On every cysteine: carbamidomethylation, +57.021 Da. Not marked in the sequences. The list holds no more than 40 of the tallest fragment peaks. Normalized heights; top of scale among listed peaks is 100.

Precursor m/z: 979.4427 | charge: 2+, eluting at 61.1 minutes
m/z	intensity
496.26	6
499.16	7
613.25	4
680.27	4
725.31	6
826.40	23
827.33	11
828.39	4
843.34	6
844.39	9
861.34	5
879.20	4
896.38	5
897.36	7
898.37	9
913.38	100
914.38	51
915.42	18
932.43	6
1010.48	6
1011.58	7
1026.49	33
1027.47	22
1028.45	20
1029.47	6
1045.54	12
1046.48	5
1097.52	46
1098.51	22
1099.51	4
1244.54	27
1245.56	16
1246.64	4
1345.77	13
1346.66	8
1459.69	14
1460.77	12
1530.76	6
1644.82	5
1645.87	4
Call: SPENANTFAISTNDYEGK (99%)
Modified residues: none | Molecular formula: C83H124N22O33 | Calculated mass: 1956.8701 Da | Matched intensity: 80% | Source protein: DUF31 domain-containing protein (mhp650, Q5ZZQ7) | Position in protein: 452-469
Marked peaks:
y4: 496.26
b5: 499.16
b6: 613.25
y6: 725.31
y7: 826.40
y7 M+1: 827.33
b8-18: 843.34
b8-17: 844.39
b8: 861.34
y8-17: 896.38
y8: 913.38
y8 M+1: 914.38
b9: 932.43
y9: 1026.49
b10: 1045.54
b10 M+1: 1046.48
y10: 1097.52
y10 M+1: 1098.51
y11: 1244.54
y11 M+1: 1245.56
y12: 1345.77
y12 M+1: 1346.66
y13: 1459.69
y13 M+1: 1460.77
y14: 1530.76
y15: 1644.82
y15 M+1: 1645.87

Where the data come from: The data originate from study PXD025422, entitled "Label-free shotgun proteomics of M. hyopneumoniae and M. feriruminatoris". Species in the dataset: Mesomycoplasma hyopneumoniae 232 and Mycoplasma feriruminatoris. enzyme=trypsin. Spectra were acquired by CID fragmentation; the instrument was LTQ Orbitrap Velos. Fragment m/z values are accurate only to about 0.5.